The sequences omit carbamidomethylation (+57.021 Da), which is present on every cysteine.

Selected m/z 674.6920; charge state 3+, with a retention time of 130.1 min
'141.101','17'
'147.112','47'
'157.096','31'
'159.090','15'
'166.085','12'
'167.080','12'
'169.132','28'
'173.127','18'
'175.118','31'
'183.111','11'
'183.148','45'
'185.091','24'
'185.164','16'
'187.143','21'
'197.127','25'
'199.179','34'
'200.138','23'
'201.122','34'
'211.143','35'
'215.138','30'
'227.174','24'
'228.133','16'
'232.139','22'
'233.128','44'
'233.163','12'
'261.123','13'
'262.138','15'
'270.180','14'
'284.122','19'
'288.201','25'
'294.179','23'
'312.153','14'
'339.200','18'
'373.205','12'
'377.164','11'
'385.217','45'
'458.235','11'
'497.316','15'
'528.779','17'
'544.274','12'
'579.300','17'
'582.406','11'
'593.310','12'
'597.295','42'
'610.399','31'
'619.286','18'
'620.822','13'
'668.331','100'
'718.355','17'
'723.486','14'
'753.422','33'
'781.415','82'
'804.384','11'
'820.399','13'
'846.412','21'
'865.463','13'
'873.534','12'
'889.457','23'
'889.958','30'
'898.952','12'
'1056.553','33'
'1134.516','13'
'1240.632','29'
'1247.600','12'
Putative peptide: RLDPDAIPSPIQVIEDDK with an M+1 precursor (confidence 0.90)
Modifications: none
Formula: C88H145N23O31
Theoretical neutral mass: 2020.0477 Da
Intensity explained: 37%
Bond coverage: 11 of 17
What each peak is: 668.331 -> b6; 781.415 -> b7; 147.112 -> y1; 385.217 -> b3; 597.295 -> b5; 1056.553 -> y9; 753.422 -> a7; 1240.632 -> y11; 846.412 -> y7; 284.122 -> internal PDA; 619.286 -> y5; 339.200 -> internal PIQ; 528.779 -> y9^2; 718.355 -> y6; 262.138 -> y2; 620.822 -> y11^2; 377.164 -> y3

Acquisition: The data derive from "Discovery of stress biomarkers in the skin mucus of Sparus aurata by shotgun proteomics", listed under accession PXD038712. In terms of species, the sample is from Sparus aurata. Recorded for this sample: material: skin mucus; treatment: hypoxia. The proteins underwent trypsin digestion. Acquisition instrument: Q Exactive.